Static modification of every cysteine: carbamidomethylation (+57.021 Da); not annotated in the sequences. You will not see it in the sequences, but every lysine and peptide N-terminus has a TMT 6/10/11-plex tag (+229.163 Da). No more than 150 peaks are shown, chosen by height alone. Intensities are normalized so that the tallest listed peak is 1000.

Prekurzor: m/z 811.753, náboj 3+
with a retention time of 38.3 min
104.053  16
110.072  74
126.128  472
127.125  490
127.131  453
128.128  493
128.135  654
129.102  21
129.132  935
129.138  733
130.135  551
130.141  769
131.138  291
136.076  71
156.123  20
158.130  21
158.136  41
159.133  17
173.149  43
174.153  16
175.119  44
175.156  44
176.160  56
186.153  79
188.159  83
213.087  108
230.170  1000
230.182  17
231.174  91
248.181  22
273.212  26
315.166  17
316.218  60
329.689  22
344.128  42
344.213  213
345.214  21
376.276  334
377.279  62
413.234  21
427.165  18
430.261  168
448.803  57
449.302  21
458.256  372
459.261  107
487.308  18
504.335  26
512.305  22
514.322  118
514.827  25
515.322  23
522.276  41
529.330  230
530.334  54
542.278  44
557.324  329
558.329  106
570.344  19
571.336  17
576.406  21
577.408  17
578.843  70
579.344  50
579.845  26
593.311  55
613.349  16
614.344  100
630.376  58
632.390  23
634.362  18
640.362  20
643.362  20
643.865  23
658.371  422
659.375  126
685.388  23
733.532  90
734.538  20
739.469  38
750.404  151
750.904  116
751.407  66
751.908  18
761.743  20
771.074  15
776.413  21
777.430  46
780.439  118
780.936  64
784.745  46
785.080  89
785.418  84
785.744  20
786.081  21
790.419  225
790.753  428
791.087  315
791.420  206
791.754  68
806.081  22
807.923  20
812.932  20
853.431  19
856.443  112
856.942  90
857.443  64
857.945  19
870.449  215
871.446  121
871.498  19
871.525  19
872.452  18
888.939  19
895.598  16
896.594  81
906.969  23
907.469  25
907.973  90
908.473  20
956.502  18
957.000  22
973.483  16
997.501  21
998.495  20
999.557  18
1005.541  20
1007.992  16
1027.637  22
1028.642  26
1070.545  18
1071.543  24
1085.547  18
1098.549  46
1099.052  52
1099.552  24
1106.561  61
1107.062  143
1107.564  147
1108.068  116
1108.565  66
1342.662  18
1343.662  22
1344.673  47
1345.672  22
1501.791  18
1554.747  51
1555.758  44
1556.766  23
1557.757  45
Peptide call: NNVTPDMM[+15.9949]EEMYKK 0.80 or NNVTPDM[+15.9949]MEEMYKK 0.15
The site of the modification is ambiguous.
From protein: Large ribosomal subunit protein uL18 (Rpl5, P47962); Residues: 229-242; Organism: Mus musculus; Neutral mass: 2432.237 Da
Annotation (best match): 376.276: y1; 733.532: y2; 896.594: y3; 448.803: y3 2+; 1027.637: y4; 514.322: y4 2+; 578.843: y5 2+; 643.362: y6 2+; 344.213: b1; 458.256: b2; 557.324: b3; 658.371: b4; 870.449: b6; 634.362: y6-H2O 2+; 640.362: b4-H2O; 853.431: b6-NH3; 316.218: a1; 430.261: a2; 529.330: a3; 630.376: a4; 790.419: precursor-CH4SO 3+; 806.081: precursor-NH3 3+; 315.166: NVT internal; 344.128: PDM internal; 104.053: M immonium; 136.076: Y immonium; 230.170: tag ion; 126.128: tag reporter; 127.125: tag reporter; 127.131: tag reporter; 128.128: tag reporter; 128.135: tag reporter; 129.132: tag reporter; 129.138: tag reporter; 130.135: tag reporter; 130.141: tag reporter; 131.138: tag reporter; 231.174: tag ion M+1; 345.214: b1 M+1; 377.279: y1 M+1; 449.302: y3 2+ M+1; 459.261: b2 M+1; 514.827: y4 2+ M+1; 530.334: a3 M+1; 558.329: b3 M+1; 579.344: y5 2+ M+1; 579.845: y5 2+ M+2; 643.865: y6 2+ M+1; 659.375: b4 M+1; 734.538: y2 M+1; 790.753: precursor-CH4SO 3+ M+1; 791.087: precursor-CH4SO 3+ M+2; 791.420: precursor-CH4SO 3+ M+3; 871.446: b6 M+1; 872.452: b6 M+2; 1028.642: y4 M+1

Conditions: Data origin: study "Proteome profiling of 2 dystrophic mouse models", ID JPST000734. The sample was obtained from Mus musculus. Recorded for this sample: strain: C57BL/6 background; material: tibialis anterior muscle; health: mixed: healthy and Duchenne muscular dystrophy models; multiplexed genotypes: wild type, mdx, mdx52 (3 mice each); fraction: IEF fraction 68. Digestion: trypsin. The instrument was Q Exactive, and the fragmentation method was HCD.